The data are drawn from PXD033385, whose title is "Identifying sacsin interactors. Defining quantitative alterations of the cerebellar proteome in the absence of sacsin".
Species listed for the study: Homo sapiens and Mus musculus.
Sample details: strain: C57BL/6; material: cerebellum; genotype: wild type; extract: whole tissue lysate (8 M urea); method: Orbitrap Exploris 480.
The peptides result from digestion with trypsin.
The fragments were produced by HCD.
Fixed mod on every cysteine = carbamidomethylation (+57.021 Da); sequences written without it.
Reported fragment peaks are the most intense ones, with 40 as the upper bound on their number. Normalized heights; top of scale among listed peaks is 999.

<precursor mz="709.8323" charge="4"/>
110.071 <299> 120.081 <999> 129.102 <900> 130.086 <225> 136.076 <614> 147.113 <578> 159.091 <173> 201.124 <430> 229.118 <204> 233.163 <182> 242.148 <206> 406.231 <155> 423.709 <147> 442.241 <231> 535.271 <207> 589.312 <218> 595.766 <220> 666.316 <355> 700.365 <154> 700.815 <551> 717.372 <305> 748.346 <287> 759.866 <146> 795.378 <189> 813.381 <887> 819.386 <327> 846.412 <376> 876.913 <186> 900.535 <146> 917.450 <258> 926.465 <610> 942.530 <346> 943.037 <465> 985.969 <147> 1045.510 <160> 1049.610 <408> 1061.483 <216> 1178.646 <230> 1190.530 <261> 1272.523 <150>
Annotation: {"147.113": "y1 +K", "406.231": "y4 +TSA", "535.271": "y5 +E", "666.316": "y6 +M", "813.381": "y7 +F", "926.465": "y8 +L", "442.241": "b4", "589.312": "b5 +F", "717.372": "b6 +Q", "846.412": "b7 +E", "423.709": "b7^2+", "917.450": "b8 +A", "1045.510": "b9 +Q", "129.102": "y1-H2O", "130.086": "y1-NH3", "201.124": "y2-NH3", "795.378": "y7-H2O", "120.081": "imm(F)", "136.076": "imm(Y)"}
Interpretation: RAVDFQEAQSYADDNSLLFMETSAK, 99%
Chemical formula: C122H186N32O44S; Calculated mass: 2835.3021 Da; Mass error: -0.7 ppm; Intensity explained: 60%; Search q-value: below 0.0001; Observed mass: 2835.300 Da